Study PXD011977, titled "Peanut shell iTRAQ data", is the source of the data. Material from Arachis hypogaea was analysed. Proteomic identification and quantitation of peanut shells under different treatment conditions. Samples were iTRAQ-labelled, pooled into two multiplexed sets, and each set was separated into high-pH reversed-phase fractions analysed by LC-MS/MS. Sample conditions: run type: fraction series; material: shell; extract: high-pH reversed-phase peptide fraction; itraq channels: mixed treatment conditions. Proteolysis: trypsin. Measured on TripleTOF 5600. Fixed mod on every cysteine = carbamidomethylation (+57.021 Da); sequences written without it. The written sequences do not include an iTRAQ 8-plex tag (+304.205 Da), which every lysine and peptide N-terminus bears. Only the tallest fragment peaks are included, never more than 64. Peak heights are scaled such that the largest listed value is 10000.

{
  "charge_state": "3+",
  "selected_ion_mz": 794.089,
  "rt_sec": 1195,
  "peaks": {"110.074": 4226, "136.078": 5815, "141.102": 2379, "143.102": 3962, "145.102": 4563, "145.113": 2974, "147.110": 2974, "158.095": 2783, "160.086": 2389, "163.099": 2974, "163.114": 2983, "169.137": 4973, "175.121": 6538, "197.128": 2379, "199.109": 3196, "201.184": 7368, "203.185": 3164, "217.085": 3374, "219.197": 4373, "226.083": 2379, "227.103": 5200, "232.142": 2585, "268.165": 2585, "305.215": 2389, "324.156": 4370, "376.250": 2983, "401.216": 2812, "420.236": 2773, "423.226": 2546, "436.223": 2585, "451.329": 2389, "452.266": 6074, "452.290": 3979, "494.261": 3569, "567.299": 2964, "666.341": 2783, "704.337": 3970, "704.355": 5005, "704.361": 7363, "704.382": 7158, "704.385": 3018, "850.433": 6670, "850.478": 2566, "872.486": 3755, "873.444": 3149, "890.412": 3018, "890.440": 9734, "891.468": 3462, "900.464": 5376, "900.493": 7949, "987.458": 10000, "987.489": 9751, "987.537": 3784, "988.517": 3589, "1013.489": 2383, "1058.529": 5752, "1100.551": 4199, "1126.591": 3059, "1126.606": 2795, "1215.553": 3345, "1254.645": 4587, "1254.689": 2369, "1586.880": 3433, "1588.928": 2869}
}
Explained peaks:
175.121 → y(1)+
567.299 → y(4)+
890.440 → y(7)+
987.489 → y(8)+
1058.529 → y(9)+
1254.645 → y(11)+
704.361 → b(3)+
401.216 → b(4)++
900.493 → b(5)+
1126.591 → b(7)+
158.095 → y(1)-NH3+
268.165 → internal PVA
324.156 → internal PEP
423.226 → internal PVPE
494.261 → internal PEPVA
110.074 → imm(H)
136.078 → imm(Y)
305.215 → tag ion
Peptide call: FHDPVPEPVAPPPEYQTR (prob. 99%)
Modifications: only the fixed ones
Formula: C103[13C]7H162N27[15N]O31
Matched intensity: 34%
Bonds covered: 9 of 17